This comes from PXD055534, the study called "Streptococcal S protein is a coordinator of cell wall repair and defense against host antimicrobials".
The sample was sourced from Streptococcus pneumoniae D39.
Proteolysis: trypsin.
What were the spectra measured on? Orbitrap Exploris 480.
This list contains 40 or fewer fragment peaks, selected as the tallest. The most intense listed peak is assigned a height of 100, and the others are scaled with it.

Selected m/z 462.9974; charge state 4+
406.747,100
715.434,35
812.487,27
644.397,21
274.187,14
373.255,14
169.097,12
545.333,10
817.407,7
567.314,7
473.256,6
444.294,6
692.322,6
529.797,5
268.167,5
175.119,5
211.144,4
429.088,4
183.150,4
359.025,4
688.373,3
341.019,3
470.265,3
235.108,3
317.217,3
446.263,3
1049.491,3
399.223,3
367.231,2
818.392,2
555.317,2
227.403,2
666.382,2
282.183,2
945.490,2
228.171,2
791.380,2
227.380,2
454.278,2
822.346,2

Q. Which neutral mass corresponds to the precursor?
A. M = (m/z − 1.00728) × 4 = 1847.960 Da.

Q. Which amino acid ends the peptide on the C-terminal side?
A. Arginine [R].

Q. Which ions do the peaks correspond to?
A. 175.119 = y1, 274.187 = y2, 373.255 = y3, 444.294 = y4, 688.373 = y6, 817.407 = y7, 945.490 = y8, 473.256 = y8++, 529.797 = y9++, 228.171 = b2, 692.322 = b6, 555.317 = y5-H2O, 211.144 = b2-NH3, 268.167 = b3-NH3, 399.223 = int. EAVV

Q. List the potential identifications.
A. VKGYDEVLKEDEAVVR 99%

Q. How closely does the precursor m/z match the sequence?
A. Taking 462.9980 as the calculated m/z, the error equals -1.3 ppm.

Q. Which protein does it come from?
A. Endolytic murein transglycosylase (mltG, A0A0H2ZLQ1), residues 24 to 39.

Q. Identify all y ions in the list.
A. y1, y2, y3, y4, y6, y7, y8 and y9.

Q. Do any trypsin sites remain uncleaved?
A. Count: 2. Location: after K2 and K9.